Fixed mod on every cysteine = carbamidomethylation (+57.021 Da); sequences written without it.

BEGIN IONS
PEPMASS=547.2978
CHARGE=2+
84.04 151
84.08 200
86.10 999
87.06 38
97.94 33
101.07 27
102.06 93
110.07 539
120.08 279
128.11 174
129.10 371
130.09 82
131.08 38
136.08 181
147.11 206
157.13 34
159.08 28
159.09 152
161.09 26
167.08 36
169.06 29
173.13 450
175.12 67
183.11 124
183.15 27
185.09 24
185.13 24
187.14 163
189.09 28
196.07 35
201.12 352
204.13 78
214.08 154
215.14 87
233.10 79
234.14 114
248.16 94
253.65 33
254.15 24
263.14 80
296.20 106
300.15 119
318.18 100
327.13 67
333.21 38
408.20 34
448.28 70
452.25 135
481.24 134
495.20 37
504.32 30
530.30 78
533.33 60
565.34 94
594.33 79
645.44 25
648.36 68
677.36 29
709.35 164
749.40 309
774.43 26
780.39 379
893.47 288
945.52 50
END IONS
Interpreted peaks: y1 +K at 147.11, y2 +G at 204.13, y3 +N at 318.18, y4 +Y at 481.24, y5 +L at 594.33, y6 +D at 709.35, y7 +A at 780.39, y8 +L at 893.47, b2 +VT at 201.12, y1-H2O at 129.10, y1-NH3 at 130.09, b2-H2O at 183.11, b3-H2O at 296.20, a2 at 173.13, LA-CO internal at 157.13, LA internal at 185.13, TL-CO internal at 187.14, TL internal at 215.14, LAD internal at 300.15, immonium K-NH3 at 84.08, immonium L/I at 86.10, immonium N at 87.06, immonium Y at 136.08
What it could be:
1. VTLADLYNGK | 99%
Calculated mass: 1092.5815 Da | Precursor error: -0.4 ppm | Intensity explained: 57% | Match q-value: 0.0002 | Protein match: Uncharacterized protein (NEMVEDRAFT_v1g118966, A7SHV1) | Location: 118-127 | Taxon: Nematostella vectensis | Stretches of unproven order: V1-T2

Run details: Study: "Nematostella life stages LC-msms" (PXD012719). The sample under study is from Nematostella vectensis. Protease used: trypsin. MS/MS acquired on Q Exactive. The software merged each recognised isotope cluster into one peak at charge 1.